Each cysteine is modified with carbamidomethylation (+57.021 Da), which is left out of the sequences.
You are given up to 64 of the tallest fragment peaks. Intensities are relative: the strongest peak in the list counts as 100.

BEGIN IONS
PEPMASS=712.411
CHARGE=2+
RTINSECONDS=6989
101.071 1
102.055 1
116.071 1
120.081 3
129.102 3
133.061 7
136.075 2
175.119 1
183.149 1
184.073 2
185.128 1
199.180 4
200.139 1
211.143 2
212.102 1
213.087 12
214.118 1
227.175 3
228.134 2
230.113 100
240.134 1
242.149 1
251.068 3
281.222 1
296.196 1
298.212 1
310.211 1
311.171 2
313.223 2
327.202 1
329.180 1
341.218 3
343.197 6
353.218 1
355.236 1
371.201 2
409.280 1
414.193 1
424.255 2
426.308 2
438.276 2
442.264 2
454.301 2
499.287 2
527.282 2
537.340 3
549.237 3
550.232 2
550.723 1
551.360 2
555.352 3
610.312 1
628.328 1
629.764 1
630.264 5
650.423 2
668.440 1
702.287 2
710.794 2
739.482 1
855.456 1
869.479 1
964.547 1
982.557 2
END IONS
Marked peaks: immonium E = 102.055 | y1 = 133.061 | int. LP-CO = 183.149 | int. LA = 185.128 | a2 = 199.180 | int. LP = 211.143 | y2-H2O = 212.102 | y2-NH3 = 213.087 | int. GGV = 214.118 | b2 = 227.175 | int. AGV = 228.134 | y2 = 230.113 | int. LAG = 242.149 | b3 = 298.212 | int. VLP = 310.211 | int. GGVL = 327.202 | int. AGVT = 329.180 | int. LAGV = 341.218 | y3 = 343.197 | b4 = 355.236 | y4-H2O = 424.255 | a5 = 426.308 | y4 = 442.264 | b5 = 454.301 | y5 = 499.287 | b6-H2O = 537.340 | b6 = 555.352 | b7-H2O = 650.423 | b7 = 668.440 | y9 = 869.479 | b11-H2O = 964.547 | b11 = 982.557
Candidate: LLAGVTIAEGGVLPN, confident, 99%
Formula: C64H110N16O20
Bonds covered: 11 of 14
Order not shown by the fragments: A8-G10

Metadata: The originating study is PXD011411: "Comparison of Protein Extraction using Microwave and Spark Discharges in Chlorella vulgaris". Organism(s): Chlorella vulgaris. Recorded for this sample: material: whole cells; treatment: spark discharge; extract: pellet; time: directly processed. Peptides were generated by digestion with trypsin. Spectra were recorded on Q Exactive using HCD fragmentation.